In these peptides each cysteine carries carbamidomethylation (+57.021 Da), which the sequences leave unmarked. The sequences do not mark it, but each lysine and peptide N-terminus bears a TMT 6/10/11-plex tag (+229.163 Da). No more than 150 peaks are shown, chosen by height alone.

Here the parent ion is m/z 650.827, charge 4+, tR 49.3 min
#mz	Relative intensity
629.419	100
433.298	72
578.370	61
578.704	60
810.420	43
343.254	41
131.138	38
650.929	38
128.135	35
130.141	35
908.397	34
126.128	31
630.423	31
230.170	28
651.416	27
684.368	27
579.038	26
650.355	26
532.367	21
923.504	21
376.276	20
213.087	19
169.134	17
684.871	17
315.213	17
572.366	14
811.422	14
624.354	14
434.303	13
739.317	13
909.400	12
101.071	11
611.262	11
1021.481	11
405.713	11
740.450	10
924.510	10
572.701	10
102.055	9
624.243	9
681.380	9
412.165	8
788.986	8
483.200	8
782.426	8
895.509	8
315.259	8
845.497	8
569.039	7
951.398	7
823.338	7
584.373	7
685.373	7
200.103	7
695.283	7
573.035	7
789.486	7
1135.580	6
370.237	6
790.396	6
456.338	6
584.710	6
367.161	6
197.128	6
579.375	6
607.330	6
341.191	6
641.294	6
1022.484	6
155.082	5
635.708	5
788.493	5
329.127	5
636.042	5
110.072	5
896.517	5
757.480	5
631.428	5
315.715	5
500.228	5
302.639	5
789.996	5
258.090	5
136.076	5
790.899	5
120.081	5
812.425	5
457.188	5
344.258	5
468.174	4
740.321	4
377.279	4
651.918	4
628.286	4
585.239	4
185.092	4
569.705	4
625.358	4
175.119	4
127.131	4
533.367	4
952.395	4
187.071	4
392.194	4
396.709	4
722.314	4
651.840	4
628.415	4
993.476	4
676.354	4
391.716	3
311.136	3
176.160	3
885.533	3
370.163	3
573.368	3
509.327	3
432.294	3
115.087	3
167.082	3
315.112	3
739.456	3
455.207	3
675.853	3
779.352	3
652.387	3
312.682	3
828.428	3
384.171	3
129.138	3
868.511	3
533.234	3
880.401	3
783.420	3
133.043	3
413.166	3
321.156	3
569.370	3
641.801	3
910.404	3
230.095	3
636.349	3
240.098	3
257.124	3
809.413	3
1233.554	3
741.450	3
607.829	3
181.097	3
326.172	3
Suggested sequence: LPS[Phospho]DGELPDPGPCAQQPVGK
P(correct): 99%
Lower-ranked matches: none found
Chemical formula: C104[13C]8H181N26[15N]2O38PS | Explained intensity: 62% | Backbone bonds with an ion: 12 of 19 | Protein's organism: Mus musculus | Residues whose order the peaks leave open: P2-G5, P8-D9, P10-G11, P12-A14
Fragment matches:
  101.071 immonium Q
  102.055 immonium E
  126.128 reporter ion
  127.131 reporter ion
  128.135 reporter ion
  129.138 reporter ion
  130.141 reporter ion
  131.138 reporter ion
  133.043 immonium C(cam)
  155.082 internal PG
  169.134 internal PV-CO
  185.092 internal PD-CO
  187.071 internal GE
  197.128 internal PV
  200.103 internal AQ
  213.087 internal PD
  230.095 internal PC-CO
  230.170 whole tag
  257.124 internal QQ
  258.090 internal PC
  315.112 internal GPC
  315.213 y4++
  315.259 a1
  315.715 y4++ iso1
  326.172 internal LPD
  329.127 internal PCA
  343.254 b1
  344.258 b1 iso1
  367.161 internal PDPG
  376.276 y1
  377.279 y1 iso1
  412.165 internal PGPC
  413.166 internal PGPC iso1
  433.298 y2
  434.303 y2 iso1
  457.188 internal PCAQ
  483.200 internal PGPCA
  509.327 b3-H3PO4
  532.367 y3
  533.367 y3 iso1
  607.330 y9++
  607.829 y9++ iso1
  611.262 internal PGPCAQ
  624.243 internal PDPGPC
  624.354 b4-H3PO4
  625.358 b4-H3PO4 iso1
  629.419 y4
  630.423 y4 iso1
  631.428 y4 iso2
  675.853 y11-NH3++
  676.354 y11-NH3++ iso1
  681.380 b5-H3PO4
  684.368 y11++
  684.871 y11++ iso1
  685.373 y11++ iso2
  740.450 y5-NH3
  741.450 y5-NH3 iso1
  757.480 y5
  779.352 b5
  810.420 b6-H3PO4
  811.422 b6-H3PO4 iso1
  812.425 b6-H3PO4 iso2
  868.511 y6-NH3
  880.401 a6
  885.533 y6
  908.397 b6
  909.400 b6 iso1
  910.404 b6 iso2
  923.504 b7-H3PO4
  924.510 b7-H3PO4 iso1
  1021.481 b7
  1022.484 b7 iso1
  1135.580 b9-H3PO4
  1233.554 b9

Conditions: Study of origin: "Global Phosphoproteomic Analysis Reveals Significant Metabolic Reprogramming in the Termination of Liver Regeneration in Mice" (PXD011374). Sample origin: Mus musculus. Conditions of this sample: material: liver; extract: phosphopeptides (IMAC enrichment). enzyme=trypsin. Fragmentation: HCD; instrument: Q Exactive Plus.